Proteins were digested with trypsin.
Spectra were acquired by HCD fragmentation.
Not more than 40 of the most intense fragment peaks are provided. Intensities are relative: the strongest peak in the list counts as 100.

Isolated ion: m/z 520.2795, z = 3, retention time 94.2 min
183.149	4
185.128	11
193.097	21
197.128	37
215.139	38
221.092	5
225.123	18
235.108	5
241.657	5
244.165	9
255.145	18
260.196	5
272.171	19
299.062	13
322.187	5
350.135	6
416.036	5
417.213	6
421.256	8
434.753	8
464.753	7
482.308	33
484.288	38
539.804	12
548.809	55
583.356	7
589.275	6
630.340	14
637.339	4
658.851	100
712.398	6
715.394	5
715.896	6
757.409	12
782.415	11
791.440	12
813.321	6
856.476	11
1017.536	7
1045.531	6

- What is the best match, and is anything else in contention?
  - ELGYEVRETPIPR (confidence 99%)

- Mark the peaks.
  658.851: y11(2+); 548.809: y9(2+); 215.139: a2; 484.288: y8(2+); 482.308: y4; 193.097: GY-CO internal; 272.171: y2; 225.123: b2-H2O; 255.145: y2-NH3; 630.340: y10(2+); 539.804: y9-H2O(2+); 434.753: y7(2+); 583.356: y5; 712.398: y6; 350.135: GYE internal; 715.896: y12(2+) iso1; 241.657: y4(2+); 715.394: y12(2+); 221.092: GY internal

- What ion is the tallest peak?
  m/z 658.851: y11(2+), the last 11 residues (GYEVRETPIPR), charge 2+.

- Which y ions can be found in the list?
  y2, y4, y5, y6, y7, y8, y9, y10, y11 and y12.

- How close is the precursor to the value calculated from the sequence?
  The calculated m/z comes out at 520.2790, for an error of +1.0 ppm.